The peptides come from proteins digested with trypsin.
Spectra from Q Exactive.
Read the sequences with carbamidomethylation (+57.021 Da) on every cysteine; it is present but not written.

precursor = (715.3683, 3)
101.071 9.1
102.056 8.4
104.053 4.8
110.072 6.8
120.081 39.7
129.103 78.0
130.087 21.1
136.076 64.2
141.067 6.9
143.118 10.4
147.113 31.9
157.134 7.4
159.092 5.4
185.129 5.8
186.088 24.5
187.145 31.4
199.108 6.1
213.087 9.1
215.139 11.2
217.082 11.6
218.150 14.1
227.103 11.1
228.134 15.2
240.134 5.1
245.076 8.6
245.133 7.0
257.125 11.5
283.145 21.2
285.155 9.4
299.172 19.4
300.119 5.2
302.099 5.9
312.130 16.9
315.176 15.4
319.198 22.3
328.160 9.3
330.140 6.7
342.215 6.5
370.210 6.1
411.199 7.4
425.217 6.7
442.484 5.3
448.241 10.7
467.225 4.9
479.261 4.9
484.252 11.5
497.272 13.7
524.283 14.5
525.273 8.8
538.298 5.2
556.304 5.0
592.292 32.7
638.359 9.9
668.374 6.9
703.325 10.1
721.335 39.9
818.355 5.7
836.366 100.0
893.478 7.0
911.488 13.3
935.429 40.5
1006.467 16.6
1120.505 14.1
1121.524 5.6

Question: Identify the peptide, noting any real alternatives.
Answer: VGGNTILAGGALNAVDEGSETAK - 0.99

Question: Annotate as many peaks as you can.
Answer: 102.056 imm E, 129.103 a2, 130.087 y1-NH3, 147.113 y1, 157.134 int. LA-CO, 185.129 int. LA, 186.088 int. NA, 187.145 int. TI-CO, 215.139 int. TI, 217.082 int. SE, 218.150 y2, 228.134 int. LN, 245.076 int. DE, 257.125 int. AGGA, 285.155 int. NAV, 299.172 int. ALN, 302.099 int. DEG, 319.198 y3, 328.160 b4, 330.140 int. GGNT, 370.210 int. ALNA, 411.199 b5-H2O, 448.241 y4, 524.283 b6-H2O, 525.273 b6-NH3, 592.292 y6, 638.359 b7-NH3, 703.325 y7-H2O, 721.335 y7, 818.355 y8-H2O, 836.366 y8, 893.478 b11-H2O, 911.488 b11, 935.429 y9, 1006.467 y10, 1120.505 y11

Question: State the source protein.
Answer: Urocanate reductase (FUT82_04145, A0A0B7GRK1, Treponema phagedenis), residues 175 to 197.

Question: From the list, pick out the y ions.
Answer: y1, y2, y3, y4, y6, y7, y8, y9, y10 and y11.

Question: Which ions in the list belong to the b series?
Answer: b4 and b11.

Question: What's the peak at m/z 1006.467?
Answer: The peak at m/z 1006.467 is assigned to y10, which represents the last 10 residues (AVDEGSETAK), charge 1+.